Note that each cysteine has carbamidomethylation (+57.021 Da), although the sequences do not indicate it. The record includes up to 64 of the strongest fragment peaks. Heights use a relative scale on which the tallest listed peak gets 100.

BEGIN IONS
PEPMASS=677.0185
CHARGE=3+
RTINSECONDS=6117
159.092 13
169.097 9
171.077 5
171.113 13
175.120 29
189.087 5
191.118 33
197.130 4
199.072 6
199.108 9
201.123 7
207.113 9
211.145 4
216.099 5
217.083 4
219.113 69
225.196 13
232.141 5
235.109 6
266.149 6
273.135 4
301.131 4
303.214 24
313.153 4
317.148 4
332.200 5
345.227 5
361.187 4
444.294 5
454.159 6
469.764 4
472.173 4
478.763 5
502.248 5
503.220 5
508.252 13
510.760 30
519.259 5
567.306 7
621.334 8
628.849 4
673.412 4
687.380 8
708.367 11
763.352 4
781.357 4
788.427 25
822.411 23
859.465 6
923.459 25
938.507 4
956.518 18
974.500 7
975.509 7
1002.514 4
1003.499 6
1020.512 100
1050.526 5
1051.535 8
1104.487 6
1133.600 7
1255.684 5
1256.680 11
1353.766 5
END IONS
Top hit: TTNWIELTNPATNEVIGR
Estimated probability: 98%
Mass error: +3.0 ppm
Share of listed intensity explained: 18%
Bonds covered: 9 of 17
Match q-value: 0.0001
Taxon: Bombyx mori
Observed mass: 2028.034 Da
Order not fixed by the main ion series: T1-N3, W4-N9, N13-E14
Marked peaks:
  175.120 y1
  788.427 y7
  956.518 y9
  159.092 imm. W
  687.380 y6
  859.465 y8
  478.763 y9²⁺
  232.141 y2
  444.294 y4
  345.227 y3
  938.507 y9-H2O
  317.148 b3
Likely interfering peptide: FALPTNSLFADR (2+, m/z 676.35): b2 219.113, b3 332.200, y3 361.187, y4 508.252, y5 621.334, y6 708.367, y7 822.411, y8 923.459, y9 1020.512, y10 1133.600

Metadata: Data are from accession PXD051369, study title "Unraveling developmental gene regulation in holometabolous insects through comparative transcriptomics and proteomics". The material is from Bombyx mori. Recorded for this sample: material: whole animal; time: egg, freshly laid (white); stage: egg. The sample was digested using trypsin. Spectra were acquired by HCD fragmentation; the instrument was Orbitrap Exploris 480.